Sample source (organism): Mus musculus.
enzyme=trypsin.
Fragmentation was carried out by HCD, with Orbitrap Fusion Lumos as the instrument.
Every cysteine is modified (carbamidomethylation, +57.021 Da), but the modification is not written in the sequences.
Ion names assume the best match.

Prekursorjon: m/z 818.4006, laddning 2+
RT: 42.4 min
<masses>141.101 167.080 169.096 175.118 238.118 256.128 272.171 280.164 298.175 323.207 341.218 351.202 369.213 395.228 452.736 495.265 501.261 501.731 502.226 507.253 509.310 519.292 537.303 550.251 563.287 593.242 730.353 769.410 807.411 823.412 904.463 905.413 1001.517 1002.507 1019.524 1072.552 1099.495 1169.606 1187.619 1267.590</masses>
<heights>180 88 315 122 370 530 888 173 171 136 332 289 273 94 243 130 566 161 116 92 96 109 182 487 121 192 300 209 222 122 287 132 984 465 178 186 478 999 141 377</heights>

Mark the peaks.
141.10,a2
169.10,b2
175.12,y1
238.12,b3-18
256.13,b3
272.17,y2
280.16,int(PSL-18)
298.18,int(PSL)
341.22,a4
351.20,b4-18
369.21,b4
395.23,int(PSLP)
452.74,y10-98(2+)
495.27,y5-98
501.26,y11-98(2+)
501.73,y10(2+)
507.25,int(PPPSGA)
509.31,a6
519.29,b6-18
537.30,b6
550.25,y11(2+)
593.24,y5
769.41,prec-98(2+)
807.41,y9-98
904.46,y10-98
1001.52,y11-98
1072.55,y12-98
1099.50,y11
1169.61,y13-98
1267.59,y13

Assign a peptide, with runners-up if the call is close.
APSLPAPPPSGAPGS[Phospho]PR, probability 0.99